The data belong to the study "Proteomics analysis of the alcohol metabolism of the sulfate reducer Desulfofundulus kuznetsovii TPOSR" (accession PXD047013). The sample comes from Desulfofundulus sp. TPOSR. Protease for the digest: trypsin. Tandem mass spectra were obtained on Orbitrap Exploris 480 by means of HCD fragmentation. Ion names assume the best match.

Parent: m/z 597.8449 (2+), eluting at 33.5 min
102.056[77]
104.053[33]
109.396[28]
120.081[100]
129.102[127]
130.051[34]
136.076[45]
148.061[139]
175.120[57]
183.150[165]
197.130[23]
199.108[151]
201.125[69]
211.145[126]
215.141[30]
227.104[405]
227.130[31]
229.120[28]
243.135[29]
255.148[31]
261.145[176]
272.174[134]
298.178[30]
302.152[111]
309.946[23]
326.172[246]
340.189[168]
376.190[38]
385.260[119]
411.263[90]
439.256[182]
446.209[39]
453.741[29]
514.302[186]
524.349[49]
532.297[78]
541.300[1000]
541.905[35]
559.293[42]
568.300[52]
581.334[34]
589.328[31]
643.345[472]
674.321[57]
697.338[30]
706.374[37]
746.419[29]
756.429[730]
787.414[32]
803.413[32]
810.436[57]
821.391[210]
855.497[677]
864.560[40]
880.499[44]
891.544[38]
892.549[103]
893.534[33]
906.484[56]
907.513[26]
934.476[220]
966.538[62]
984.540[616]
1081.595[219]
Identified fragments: 175.120 is y1, 272.174 is y2, 385.260 is y3, 514.302 is y4, 643.345 is y5, 756.429 is y6, 855.497 is y7, 984.540 is y8, 1081.595 is y9, 541.300 is y9(2+), 211.145 is b2, 340.189 is b3, 439.256 is b4, 810.436 is b7, 255.148 is y2-NH3, 966.538 is y8-H2O, 532.297 is y9-H2O(2+), 183.150 is a2, 411.263 is a4, 589.328 is prec-NH3(2+), 199.108 is int(PE-CO), 201.125 is int(EV-CO), 215.141 is int(LE-CO), 227.104 is int(PE), 229.120 is int(EV), 243.135 is int(LE), 326.172 is int(PEV), 568.300 is int(PEVLE), 102.056 is imm. E
Assignment: LPEVLEELPR
Est. probability: 99%
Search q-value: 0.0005
Precursor neutral mass: 1193.675 Da